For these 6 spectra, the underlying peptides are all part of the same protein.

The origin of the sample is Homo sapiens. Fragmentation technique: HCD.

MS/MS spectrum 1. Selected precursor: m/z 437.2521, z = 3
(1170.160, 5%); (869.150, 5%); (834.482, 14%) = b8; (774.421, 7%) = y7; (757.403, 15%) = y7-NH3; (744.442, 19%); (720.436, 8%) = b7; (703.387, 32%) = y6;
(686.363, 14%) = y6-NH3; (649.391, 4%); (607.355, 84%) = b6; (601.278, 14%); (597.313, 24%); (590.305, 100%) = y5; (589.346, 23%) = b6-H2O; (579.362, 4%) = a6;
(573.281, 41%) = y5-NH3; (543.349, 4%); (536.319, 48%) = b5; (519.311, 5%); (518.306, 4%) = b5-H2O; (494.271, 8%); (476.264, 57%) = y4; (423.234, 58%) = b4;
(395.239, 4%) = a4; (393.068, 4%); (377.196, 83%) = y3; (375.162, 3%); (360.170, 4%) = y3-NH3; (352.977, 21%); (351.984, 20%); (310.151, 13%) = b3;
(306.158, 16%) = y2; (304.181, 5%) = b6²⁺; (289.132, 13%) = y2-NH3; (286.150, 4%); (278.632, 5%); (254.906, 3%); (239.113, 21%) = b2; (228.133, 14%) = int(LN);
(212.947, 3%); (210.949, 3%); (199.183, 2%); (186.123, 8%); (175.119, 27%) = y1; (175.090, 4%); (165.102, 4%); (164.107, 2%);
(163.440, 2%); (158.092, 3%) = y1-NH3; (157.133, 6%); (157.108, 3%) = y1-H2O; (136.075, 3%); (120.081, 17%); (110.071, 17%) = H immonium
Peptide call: HTAILALNVAMR 99%

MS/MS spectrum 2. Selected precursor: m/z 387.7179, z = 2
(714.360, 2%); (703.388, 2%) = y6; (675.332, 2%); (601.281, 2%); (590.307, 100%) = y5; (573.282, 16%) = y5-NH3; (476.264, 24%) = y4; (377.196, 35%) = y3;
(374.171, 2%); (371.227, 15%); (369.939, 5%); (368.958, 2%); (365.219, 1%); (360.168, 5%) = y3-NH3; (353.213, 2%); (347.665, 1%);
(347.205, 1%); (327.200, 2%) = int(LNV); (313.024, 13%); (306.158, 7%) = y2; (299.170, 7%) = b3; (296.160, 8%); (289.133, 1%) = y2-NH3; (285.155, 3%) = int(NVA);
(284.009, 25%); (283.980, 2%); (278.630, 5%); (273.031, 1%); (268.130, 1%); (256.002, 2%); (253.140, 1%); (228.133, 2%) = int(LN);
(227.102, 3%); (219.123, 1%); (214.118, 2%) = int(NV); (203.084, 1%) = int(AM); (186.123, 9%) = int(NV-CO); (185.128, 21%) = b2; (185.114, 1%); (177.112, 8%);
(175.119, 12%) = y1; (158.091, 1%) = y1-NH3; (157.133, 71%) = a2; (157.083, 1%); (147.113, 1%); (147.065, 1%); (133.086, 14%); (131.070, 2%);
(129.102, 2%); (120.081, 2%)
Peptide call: ALNVAMR 99%

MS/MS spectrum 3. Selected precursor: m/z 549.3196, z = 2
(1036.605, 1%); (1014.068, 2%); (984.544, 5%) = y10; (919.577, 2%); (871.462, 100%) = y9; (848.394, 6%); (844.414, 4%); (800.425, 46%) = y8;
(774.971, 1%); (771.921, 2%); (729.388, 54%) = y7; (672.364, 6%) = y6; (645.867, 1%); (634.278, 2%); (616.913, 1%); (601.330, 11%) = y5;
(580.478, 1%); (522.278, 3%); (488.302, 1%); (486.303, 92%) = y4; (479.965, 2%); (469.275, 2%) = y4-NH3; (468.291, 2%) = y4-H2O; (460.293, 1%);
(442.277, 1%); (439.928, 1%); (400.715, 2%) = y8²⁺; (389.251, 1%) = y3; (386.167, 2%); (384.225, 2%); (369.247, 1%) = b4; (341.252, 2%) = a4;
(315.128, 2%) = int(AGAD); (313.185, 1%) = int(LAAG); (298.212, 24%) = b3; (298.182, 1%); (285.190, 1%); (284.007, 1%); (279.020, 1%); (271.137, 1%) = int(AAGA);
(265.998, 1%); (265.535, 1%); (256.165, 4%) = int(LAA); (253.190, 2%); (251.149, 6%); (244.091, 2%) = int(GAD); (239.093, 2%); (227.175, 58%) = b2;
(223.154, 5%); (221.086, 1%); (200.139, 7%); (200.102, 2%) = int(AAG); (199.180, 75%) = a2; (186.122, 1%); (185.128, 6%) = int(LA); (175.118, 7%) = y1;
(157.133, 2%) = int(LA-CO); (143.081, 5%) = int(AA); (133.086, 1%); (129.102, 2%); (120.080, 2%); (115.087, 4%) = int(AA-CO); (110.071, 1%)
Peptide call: LLAAGADPTLR 99%

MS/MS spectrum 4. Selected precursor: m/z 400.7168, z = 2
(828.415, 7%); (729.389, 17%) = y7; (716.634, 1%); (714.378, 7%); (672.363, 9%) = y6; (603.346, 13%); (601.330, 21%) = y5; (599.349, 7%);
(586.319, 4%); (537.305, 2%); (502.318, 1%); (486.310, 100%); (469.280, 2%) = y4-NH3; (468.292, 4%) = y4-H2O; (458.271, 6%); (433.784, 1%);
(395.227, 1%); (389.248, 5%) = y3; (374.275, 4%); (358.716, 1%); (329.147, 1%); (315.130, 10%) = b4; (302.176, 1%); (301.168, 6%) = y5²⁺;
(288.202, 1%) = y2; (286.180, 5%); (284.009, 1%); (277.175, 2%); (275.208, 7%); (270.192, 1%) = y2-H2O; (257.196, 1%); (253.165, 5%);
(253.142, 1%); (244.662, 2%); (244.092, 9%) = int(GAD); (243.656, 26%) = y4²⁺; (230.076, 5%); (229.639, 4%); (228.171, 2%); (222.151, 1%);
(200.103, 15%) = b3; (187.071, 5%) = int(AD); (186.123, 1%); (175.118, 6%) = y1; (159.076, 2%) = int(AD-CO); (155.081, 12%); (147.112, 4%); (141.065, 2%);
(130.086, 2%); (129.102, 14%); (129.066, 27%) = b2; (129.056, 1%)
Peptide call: AGADPTLR 99%

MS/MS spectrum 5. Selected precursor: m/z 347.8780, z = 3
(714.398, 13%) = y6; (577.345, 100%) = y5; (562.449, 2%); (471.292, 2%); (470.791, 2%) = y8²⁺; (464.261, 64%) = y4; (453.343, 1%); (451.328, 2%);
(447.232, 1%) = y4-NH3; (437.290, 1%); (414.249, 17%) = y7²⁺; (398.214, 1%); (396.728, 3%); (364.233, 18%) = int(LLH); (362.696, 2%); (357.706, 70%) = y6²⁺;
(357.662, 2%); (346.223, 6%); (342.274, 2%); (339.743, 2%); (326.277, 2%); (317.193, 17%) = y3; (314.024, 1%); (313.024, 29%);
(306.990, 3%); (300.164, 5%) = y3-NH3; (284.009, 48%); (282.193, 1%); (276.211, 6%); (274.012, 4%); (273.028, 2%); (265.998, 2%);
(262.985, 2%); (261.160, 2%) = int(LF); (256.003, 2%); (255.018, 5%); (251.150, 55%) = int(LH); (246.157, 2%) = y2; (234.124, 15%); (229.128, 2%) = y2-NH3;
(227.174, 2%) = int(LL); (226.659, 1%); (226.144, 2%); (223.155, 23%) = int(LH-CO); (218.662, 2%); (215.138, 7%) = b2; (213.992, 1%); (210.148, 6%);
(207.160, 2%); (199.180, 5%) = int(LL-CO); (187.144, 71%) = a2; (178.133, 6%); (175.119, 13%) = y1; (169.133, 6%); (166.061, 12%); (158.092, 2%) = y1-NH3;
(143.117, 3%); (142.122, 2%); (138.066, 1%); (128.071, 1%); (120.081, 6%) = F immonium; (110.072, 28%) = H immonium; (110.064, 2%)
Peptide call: TLLHLFAAR 99%

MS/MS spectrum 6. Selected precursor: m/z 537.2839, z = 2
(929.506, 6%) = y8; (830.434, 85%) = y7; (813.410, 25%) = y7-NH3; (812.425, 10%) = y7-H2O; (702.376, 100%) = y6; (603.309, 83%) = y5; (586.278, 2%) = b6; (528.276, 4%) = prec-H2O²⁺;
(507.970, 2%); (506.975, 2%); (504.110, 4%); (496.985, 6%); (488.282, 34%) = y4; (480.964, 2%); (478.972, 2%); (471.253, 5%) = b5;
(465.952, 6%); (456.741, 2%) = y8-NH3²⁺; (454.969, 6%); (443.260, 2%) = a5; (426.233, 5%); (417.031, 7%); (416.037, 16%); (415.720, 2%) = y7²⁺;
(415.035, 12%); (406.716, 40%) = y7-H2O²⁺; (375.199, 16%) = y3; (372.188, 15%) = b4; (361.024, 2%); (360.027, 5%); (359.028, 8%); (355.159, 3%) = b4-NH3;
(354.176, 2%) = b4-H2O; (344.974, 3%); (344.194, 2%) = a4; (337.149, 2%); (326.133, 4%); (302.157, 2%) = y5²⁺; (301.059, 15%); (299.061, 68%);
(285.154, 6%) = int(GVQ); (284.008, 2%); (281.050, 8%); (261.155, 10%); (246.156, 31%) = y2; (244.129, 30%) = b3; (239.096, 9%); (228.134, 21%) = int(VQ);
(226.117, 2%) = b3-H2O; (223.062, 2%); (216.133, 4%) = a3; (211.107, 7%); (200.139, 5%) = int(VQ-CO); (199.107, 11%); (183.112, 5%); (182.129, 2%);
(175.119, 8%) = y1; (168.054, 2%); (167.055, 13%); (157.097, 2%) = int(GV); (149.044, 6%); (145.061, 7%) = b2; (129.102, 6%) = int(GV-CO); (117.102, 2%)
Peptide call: SGVQVDLEAR 99%

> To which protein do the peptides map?
NF-kappa-B inhibitor delta (NFKBID, Q8NI38).

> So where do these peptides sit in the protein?
TLLHLFAAR (51-59), SGVQVDLEAR (140-149), HTAILALNVAMR (158-169), ALNVAMR (163-169), LLAAGADPTLR (267-277), AGADPTLR (270-277).

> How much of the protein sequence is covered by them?
Covered residues: 42/313 (13%).